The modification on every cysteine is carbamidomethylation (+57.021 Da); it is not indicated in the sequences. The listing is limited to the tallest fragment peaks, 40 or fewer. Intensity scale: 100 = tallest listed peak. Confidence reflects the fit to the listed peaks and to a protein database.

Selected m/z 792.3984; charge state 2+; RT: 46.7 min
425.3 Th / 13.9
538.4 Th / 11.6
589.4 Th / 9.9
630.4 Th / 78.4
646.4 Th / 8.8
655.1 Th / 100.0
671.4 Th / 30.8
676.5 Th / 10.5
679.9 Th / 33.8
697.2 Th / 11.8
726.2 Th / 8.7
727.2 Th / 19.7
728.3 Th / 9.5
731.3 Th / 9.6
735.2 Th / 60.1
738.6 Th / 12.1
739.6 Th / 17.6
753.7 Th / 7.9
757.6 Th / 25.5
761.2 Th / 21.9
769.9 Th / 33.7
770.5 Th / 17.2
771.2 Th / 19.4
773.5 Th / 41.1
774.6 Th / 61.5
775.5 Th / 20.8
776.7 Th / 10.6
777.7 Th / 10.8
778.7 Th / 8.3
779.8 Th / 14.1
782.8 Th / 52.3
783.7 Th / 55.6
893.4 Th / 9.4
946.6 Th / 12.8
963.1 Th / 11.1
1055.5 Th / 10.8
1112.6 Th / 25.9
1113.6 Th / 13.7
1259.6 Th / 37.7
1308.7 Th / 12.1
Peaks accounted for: 425.3: y3, 538.4: y4, 738.6: y6, 1055.5: y9, 1112.6: y10, 1308.7: y12, 655.1: y12^2+, 735.2: y13^2+, 727.2: b7-H2O, 783.7: precursor-H2O^2+, 728.3: b7-H2O iso1, 1113.6: y10 iso1
Top hit: DCPVGSETSLIIHR (confidence 99%)
PTMs: only the fixed ones; Molecular formula: C66H110N20O23S; Error: +3.1 ppm; Bonds covered: 7 of 13; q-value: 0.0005; Neutral mass: 1582.782 Da; Order taken from the database: P3-V4, S6-T8, S9-L10, I12-R14

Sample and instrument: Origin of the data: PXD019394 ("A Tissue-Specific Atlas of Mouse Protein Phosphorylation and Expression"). The analysed material came from Mus musculus. Conditions of this sample: run type: fraction series; material: brain; extract: whole proteome, in-gel tryptic digest; fraction: 4. The enzyme used for digestion was trypsin. Fragmentation was carried out by CID, with LTQ Orbitrap as the instrument. Low-resolution MS/MS; allow 0.5 m/z on fragment masses.